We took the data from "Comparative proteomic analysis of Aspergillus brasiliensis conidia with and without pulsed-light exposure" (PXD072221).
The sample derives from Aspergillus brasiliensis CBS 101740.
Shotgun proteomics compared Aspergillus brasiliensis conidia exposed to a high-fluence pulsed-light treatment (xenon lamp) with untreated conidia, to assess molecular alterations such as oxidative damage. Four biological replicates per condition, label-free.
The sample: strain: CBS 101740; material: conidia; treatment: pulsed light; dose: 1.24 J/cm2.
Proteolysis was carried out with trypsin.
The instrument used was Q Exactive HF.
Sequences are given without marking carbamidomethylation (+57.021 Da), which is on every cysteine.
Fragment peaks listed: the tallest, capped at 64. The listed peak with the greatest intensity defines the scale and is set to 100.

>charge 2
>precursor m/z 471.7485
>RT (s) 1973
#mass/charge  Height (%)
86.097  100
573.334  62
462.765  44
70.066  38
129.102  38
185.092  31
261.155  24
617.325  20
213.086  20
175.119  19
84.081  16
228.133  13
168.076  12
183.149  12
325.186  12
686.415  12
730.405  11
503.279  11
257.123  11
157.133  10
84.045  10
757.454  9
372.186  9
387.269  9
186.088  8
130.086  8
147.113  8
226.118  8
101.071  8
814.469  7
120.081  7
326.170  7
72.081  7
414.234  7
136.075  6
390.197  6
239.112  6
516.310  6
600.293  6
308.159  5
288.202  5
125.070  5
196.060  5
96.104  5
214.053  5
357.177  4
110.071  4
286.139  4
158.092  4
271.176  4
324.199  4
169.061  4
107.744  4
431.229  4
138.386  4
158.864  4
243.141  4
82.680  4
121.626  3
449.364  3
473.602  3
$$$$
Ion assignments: immonium P = 70.066 | immonium E-H2O = 84.045 | immonium K-NH3 = 84.081 | immonium L/I = 86.097 | y1-H2O = 129.102 | y1-NH3 = 130.086 | y1 = 147.113 | a2 = 185.092 | b2 = 213.086 | LN internal = 228.133 | y4-H2O++ = 243.141 | y2 = 261.155 | b3-H2O = 308.159 | PLN internal = 325.186 | b3 = 326.170 | NLE internal = 357.177 | y3-H2O = 372.186 | y3 = 390.197 | y7++ = 414.234 | y4 = 503.279 | y5-NH3 = 600.293 | y5 = 617.325 | y6 = 730.405
Peptide call: DPLNLENK (prob. 0.99)
Modifications: none; Elemental formula: C40H67N11O15; Calculated mass: 941.4818 Da; Matched intensity: 55%; Protein match: Ribosomal eL28/Mak16 domain-containing protein (ASPBRDRAFT_198802, A0A1L9UC31); Residues: 35-42; Precursor neutral mass: 941.482 Da; Residues the ladder does not order: none